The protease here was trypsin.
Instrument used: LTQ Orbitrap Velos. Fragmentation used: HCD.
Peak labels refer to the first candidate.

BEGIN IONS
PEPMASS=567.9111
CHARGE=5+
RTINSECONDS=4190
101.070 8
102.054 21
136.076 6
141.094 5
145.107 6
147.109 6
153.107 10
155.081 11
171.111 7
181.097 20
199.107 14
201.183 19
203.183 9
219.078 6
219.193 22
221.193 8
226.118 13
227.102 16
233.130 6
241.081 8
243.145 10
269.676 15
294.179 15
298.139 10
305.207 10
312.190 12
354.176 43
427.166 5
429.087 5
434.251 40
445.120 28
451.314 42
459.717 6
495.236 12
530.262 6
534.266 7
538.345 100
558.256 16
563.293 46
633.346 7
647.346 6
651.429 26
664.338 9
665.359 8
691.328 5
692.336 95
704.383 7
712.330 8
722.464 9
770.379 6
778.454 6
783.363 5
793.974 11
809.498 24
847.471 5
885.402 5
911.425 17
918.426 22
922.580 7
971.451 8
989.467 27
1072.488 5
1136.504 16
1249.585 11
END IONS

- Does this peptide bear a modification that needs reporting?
  Yes. Modification list: an iTRAQ 8-plex tag on the N-terminus, oxidation on M7 and an iTRAQ 8-plex tag on K21.

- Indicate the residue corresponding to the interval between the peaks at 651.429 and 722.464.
  They sit 71.035 apart, and that matches alanine (A) (residue mass 71.037).

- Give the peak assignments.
  451.314 y1, 538.345 y2, 269.676 y2 2+, 651.429 y3, 722.464 y4, 809.498 y5, 922.580 y6, 793.974 y13 2+, 434.251 b1, 563.293 b2, 692.336 b3, 918.426 b5, 989.467 b6, 1136.504 b7, 1249.585 b8, 971.451 b6-H2O, 1072.488 b7-CH4SO, 664.338 a3, 155.081 int PG, 171.111 int PT-CO, 181.097 int PT-H2O, 199.107 int PT, 219.078 int AM(ox), 226.118 int QP, 227.102 int EP, 294.179 int PTL-H2O, 298.139 int PEA, 312.190 int PTL, 354.176 int PGAQ, 558.256 int PEAM(ox)L, 101.070 imm. Q, 102.054 imm. E, 305.207 intact tag

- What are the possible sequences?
  (itraq8)-EEEPEAM(ox)LPGAQPTLISAISK(itraq8) [0.99]